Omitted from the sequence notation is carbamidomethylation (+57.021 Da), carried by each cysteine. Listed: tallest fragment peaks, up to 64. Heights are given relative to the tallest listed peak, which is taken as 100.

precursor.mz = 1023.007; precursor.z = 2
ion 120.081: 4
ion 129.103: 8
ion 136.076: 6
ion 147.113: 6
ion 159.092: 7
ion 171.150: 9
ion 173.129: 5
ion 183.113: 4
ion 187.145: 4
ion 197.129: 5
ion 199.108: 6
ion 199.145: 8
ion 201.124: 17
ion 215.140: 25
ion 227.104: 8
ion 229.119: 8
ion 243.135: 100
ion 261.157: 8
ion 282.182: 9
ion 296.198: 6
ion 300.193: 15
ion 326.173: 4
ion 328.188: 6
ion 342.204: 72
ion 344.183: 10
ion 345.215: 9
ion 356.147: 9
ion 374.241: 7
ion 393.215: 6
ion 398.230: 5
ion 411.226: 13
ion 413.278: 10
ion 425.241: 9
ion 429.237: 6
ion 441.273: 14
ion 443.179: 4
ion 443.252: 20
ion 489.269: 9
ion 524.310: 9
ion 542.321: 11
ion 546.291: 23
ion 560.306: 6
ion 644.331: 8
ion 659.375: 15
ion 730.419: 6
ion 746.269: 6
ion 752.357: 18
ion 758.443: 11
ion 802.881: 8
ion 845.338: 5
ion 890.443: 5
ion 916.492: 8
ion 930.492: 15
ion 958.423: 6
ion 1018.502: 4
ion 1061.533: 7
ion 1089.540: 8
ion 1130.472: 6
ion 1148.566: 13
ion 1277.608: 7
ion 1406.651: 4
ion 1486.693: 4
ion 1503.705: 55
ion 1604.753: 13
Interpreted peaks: {"y1-H2O": 129.10, "y1": 147.11, "int(VV-CO)": 171.15, "int(VT-CO)": 173.13, "int(VT-H2O)": 183.11, "int(TP)": 199.11, "int(VV)": 199.15, "int(VT)": 201.12, "a2": 215.14, "int(PE)": 227.10, "int(EV)": 229.12, "b2": 243.14, "y2": 261.16, "int(VVT-H2O)": 282.18, "int(VVT)": 300.19, "int(EVV)": 328.19, "b3": 342.20, "int(PEE)": 356.15, "y3": 374.24, "a4": 413.28, "int(EVVT)": 429.24, "b4": 441.27, "int(PEES)": 443.18, "y4": 489.27, "b5-H2O": 524.31, "b5": 542.32, "y5": 546.29, "y6": 659.38, "y14 2+": 752.36, "y7": 758.44, "y15 2+": 802.88, "y9": 930.49, "y10": 1061.53, "y11": 1148.57, "y12": 1277.61, "y13": 1406.65, "y14": 1503.71, "y15": 1604.75}
Proposed peptide: LEVVTPEESMGDVIGDLNK
Probability: 50%
Lower-ranked matches: IEVVTPEESMGDVIGDLNK (prob. 50%)
The sequence fits with Ile and with Leu.

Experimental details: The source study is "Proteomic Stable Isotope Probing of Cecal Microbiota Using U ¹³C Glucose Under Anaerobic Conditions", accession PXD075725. The peptides result from digestion with trypsin. Recorded with HCD fragmentation (instrument: Orbitrap Fusion Lumos).